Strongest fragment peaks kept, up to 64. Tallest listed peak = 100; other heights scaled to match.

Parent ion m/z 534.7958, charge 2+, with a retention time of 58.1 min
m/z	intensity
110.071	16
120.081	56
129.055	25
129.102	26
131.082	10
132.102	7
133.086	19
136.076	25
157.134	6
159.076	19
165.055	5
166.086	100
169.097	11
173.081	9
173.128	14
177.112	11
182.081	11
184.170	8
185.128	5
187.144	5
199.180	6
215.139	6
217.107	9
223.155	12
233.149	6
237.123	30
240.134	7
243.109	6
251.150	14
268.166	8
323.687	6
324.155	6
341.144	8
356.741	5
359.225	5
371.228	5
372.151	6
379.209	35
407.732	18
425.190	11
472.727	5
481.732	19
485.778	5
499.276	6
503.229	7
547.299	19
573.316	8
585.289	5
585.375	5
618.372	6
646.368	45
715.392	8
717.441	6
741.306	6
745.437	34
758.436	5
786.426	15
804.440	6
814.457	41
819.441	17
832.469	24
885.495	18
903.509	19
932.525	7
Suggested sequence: LQHPAVVSAF, 0.98
Modified residues: none; Elemental formula: C50H77N13O13; Calculated mass: 1067.5764 Da; Precursor mass error: +0.6 ppm; Explained intensity: 56%; Bond coverage: 6 of 9; Protein: GPI-specific phospholipase A2-like PGAP3 (PGAP3, Q96FM1); Taxon: Homo sapiens; Neutral mass: 1067.577 Da
Labelled peaks:
* 110.071 = H immonium
* 120.081 = F immonium
* 131.082 = internal SA-28
* 159.076 = internal SA
* 166.086 = y1
* 169.097 = internal PA
* 237.123 = y2
* 268.166 = internal PAV
* 323.687 = b6(2+)
* 324.155 = y3
* 379.209 = b3
* 407.732 = b8-18(2+)
* 547.299 = b5
* 618.372 = a6
* 646.368 = b6
* 717.441 = a7
* 745.437 = b7
* 814.457 = b8-18
* 832.469 = b8
* 885.495 = b9-18
* 903.509 = b9

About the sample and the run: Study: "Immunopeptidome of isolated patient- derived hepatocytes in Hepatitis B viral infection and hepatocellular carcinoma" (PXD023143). Derived from Homo sapiens. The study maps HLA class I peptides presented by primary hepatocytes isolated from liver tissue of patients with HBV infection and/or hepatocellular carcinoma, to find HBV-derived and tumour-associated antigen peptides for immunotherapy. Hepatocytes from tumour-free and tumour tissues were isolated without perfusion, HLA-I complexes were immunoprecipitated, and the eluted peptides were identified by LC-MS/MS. A protease was not used on the sample before the peptides were measured. Tandem mass spectra were obtained on Orbitrap Fusion Lumos by means of HCD fragmentation.